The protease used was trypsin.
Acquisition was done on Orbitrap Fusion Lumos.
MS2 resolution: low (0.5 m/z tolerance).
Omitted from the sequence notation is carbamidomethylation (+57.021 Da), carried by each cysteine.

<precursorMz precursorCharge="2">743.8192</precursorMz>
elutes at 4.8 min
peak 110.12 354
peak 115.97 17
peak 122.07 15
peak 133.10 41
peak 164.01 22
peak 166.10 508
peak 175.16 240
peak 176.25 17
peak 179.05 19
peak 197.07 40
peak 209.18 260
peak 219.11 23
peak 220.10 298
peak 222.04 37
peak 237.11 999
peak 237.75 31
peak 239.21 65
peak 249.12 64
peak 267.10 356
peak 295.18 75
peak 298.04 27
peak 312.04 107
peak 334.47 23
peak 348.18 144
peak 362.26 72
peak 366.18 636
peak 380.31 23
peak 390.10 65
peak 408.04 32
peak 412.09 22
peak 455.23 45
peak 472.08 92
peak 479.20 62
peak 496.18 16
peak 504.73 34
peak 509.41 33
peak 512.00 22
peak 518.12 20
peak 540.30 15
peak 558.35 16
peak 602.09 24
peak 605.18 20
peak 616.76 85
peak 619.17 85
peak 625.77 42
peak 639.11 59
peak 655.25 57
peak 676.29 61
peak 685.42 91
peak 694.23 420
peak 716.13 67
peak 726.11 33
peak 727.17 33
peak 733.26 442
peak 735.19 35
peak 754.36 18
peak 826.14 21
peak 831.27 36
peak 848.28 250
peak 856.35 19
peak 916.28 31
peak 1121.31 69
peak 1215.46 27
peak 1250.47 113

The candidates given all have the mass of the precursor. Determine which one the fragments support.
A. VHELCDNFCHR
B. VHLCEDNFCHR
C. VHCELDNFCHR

Best fit: A
b and y ions matched to peaks: 16 for A, 12 for B and 12 for C.

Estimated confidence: very strong, 99%
Ions assigned: 110.12: immonium H, 175.16: y1, 209.18: a2, 219.11: b2-H2O, 220.10: b2-NH3, 237.11: b2, 295.18: y2-NH3, 312.04: y2, 348.18: b3-H2O, 366.18: b3, 455.23: y3-NH3, 472.08: y3, 479.20: b4, 504.73: y7++, 616.76: y9-H2O++, 619.17: y4, 625.77: y9++, 639.11: b5, 685.42: y10-H2O++, 694.23: y10++, 733.26: y5, 754.36: b6, 831.27: y6-NH3, 848.28: y6, 1121.31: y8, 1250.47: y9